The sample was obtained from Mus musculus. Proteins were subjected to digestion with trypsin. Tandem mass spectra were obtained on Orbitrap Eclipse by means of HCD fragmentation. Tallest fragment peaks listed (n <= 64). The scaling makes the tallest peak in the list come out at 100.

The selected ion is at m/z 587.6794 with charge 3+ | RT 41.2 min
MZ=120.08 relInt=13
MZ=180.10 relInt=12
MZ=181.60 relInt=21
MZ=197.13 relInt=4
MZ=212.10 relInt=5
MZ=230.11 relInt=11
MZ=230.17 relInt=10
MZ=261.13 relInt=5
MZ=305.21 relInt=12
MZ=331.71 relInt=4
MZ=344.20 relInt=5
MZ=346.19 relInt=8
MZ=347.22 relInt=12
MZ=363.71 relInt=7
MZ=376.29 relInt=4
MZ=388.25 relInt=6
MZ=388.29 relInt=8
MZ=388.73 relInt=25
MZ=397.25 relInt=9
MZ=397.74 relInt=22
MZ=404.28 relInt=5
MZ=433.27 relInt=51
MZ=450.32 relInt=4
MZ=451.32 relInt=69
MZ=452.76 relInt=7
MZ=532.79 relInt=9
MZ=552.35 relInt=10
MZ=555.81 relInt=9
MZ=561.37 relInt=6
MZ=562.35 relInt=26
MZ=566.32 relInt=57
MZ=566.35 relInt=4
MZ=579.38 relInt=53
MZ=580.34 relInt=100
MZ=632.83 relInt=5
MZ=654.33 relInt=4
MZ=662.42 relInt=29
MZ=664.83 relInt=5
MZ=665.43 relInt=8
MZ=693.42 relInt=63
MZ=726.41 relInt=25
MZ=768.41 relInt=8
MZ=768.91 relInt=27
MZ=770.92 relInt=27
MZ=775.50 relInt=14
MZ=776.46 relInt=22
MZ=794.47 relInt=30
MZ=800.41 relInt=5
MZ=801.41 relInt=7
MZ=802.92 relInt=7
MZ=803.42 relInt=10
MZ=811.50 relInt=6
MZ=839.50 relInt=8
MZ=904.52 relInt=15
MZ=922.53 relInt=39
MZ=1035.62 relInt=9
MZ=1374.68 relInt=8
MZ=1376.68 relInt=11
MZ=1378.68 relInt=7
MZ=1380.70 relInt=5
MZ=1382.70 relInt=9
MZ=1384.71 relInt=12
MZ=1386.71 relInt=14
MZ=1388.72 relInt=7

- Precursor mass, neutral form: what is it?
  Neutral mass: 1760.016 Da; formula: (m/z − 1.00728) × 3.

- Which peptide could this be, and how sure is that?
  [TMTpro]-QFLTQLM[Oxidation]QK[TMTpro] - 99%

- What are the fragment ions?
  451.32 is y1; 579.38 is y2; 726.41 is y3; 363.71 is y3^2+; 839.50 is y4; 433.27 is b1; 580.34 is b2; 693.42 is b3; 794.47 is b4; 922.53 is b5; 1035.62 is b6; 561.37 is y2-H2O; 562.35 is y2-NH3; 662.42 is y3-CH4SO; 331.71 is y3-CH4SO^2+; 775.50 is y4-CH4SO; 776.46 is b4-H2O; 904.52 is b5-H2O; 552.35 is a2; 665.43 is a3; 212.10 is internal TQ-H2O; 230.11 is internal TQ; 261.13 is internal LM[Oxidation]; 120.08 is Imm-F; 305.21 is tag ion